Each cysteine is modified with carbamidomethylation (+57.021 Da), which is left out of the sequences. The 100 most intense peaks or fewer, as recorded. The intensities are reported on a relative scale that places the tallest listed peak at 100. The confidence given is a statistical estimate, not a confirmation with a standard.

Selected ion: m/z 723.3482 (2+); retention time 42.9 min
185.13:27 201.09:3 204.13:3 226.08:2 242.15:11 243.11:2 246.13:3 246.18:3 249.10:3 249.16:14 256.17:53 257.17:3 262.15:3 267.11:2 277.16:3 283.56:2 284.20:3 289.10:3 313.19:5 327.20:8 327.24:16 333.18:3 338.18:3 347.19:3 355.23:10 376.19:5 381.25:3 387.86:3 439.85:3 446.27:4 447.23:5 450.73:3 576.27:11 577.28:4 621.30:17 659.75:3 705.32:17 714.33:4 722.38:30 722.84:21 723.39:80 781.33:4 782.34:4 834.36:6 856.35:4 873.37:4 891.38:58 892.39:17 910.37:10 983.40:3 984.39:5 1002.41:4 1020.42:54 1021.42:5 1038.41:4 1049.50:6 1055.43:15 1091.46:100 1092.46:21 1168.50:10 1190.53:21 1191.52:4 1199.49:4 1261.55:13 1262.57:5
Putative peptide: LAAVAQ(deam)GEEENASR
Confidence in the match: 0.99
Mods: deamidation on Q6 | Precursor error: +1.7 ppm | Explained intensity: 59% | Cleavages seen: 10 of 13 | Order not shown by the fragments: L1-A2, N11-A12, S13-R14
Peak labels:
1091.46: y10
891.38: y8
1020.42: y9
256.17: b3
185.13: b2
1190.53: y11
1092.46: y10 13C
892.39: y8 13C
705.32: y6
327.24: a4
242.15: internal AAV
576.27: y5
355.23: b4
834.36: y7
1021.42: y9 13C
313.19: internal AAVA
447.23: y4
1191.52: y11 13C
1002.41: y9-H2O
577.28: y5 13C
873.37: y8-H2O
262.15: y2
201.09: internal AQ(deam)
257.17: b3 13C

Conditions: Sample from Homo sapiens. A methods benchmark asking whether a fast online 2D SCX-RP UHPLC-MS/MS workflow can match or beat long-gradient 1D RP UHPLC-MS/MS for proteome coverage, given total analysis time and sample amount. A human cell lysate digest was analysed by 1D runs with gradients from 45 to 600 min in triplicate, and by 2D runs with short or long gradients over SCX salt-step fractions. enzyme=trypsin. Dissociation method: HCD.